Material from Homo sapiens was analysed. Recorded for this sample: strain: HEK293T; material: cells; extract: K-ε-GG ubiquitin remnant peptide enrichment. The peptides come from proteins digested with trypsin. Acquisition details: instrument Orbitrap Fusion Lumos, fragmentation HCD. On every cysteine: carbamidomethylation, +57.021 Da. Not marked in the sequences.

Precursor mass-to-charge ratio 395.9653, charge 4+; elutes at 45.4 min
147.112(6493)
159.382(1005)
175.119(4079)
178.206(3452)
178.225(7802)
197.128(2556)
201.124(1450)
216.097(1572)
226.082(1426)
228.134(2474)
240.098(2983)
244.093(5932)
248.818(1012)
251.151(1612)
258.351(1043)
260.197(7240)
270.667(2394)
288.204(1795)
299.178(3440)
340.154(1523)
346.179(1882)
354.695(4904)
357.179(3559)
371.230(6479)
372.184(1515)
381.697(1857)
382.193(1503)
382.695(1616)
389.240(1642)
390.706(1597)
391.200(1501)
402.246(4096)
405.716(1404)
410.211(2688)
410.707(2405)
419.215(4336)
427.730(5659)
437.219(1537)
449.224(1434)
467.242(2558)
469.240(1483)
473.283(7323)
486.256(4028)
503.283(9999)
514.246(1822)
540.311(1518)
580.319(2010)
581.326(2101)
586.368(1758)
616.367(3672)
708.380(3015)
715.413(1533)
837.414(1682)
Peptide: SK(gg)HLQEQLNELK
Estimated probability: 0.99
Modified residues: a diglycine remnant of ubiquitin on K2 | Monoisotopic mass: 1579.8318 Da | Matched intensity: 49% | Backbone bonds with an ion: 8 of 11 | Protein: Merlin (NF2, P35240) | Residues: 532-543
Ion assignments:
y1+ 147.112
internal NE-CO 216.097
internal NE-H2O 226.082
internal LN 228.134
internal NE 244.093
internal HL 251.151
y2+ 260.197
b5-NH3++ 346.179
b5++ 354.695
internal LNE 357.179
y3-H2O+ 371.230
y3+ 389.240
b6-H2O++ 410.211
b6++ 419.215
b3-H2O+ 449.224
y4-NH3+ 486.256
y4+ 503.283
b4+ 580.319
y5+ 616.367
b5+ 708.380